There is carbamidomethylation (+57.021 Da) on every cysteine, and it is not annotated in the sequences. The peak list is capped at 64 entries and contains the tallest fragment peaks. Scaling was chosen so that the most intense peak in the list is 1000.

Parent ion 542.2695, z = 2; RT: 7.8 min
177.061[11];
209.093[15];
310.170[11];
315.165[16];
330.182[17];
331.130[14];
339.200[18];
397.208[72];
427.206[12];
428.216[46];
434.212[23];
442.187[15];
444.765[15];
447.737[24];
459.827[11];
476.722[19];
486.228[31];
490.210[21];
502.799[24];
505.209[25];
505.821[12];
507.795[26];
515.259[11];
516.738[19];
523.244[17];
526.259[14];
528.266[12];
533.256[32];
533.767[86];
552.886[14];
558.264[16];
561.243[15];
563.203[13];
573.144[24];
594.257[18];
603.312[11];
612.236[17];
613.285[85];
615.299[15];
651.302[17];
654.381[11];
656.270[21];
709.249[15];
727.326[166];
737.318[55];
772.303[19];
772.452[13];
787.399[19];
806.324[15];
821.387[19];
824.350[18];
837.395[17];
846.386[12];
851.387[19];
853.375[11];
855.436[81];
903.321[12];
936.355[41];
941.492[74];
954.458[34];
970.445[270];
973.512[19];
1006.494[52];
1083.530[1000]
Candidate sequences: {"LDKNSESYK": 0.99}
Elemental formula: C46H74N12O18
Calculated mass: 1082.5244 Da
Error: +0.0 ppm
Bond coverage: 7 of 8
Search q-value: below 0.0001
Source protein: Penicillin amidase (SAMN05444388_11122, A0A1M5T7V5)
Location: 124-132
Neutral mass: 1082.524 Da
Peak assignments:
310.170,y2
339.200,b3-H2O
397.208,y3
428.216,y7 2+
476.722,y8-H2O 2+
526.259,y4
533.256,parent-H2O 2+
613.285,y5
727.326,y6
837.395,y7-H2O
855.436,y7
970.445,y8
1083.530,parent

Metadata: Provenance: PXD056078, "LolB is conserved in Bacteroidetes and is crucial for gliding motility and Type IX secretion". The biological source of the sample is Flavobacterium johnsoniae. The protein sample was treated with trypsin for digestion. Measurements were performed with timsTOF Pro as the instrument.